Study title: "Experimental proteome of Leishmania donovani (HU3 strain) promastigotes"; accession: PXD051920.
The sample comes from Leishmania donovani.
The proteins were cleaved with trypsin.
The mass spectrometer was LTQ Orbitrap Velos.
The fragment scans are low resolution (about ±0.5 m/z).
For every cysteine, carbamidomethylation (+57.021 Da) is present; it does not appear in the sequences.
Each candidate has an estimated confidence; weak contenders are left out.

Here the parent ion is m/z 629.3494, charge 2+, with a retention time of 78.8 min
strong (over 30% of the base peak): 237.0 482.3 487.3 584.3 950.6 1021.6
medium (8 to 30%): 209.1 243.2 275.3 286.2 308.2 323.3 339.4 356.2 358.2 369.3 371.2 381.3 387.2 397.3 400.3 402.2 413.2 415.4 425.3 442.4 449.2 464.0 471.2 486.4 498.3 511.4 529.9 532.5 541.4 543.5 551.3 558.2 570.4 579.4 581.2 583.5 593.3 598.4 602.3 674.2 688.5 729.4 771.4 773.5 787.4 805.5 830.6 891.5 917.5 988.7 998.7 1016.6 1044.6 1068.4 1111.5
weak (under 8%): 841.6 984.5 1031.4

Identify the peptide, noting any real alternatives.
1) VHAYVVEEIAK (99%)

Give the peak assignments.
a2 at 209.1; b2 at 237.0; b3 at 308.2; b4 at 471.2; y9 2+ at 511.4; b5 at 570.4; y6 at 688.5; y7 at 787.4; y8 at 950.6; y9 at 1021.6; b10 at 1111.5

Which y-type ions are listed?
y6, y7, y8 and y9.

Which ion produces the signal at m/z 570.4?
Peak at m/z 570.4, assigned b5: the first 5 residues (VHAYV), charge 1+.

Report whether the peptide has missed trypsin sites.
No, none.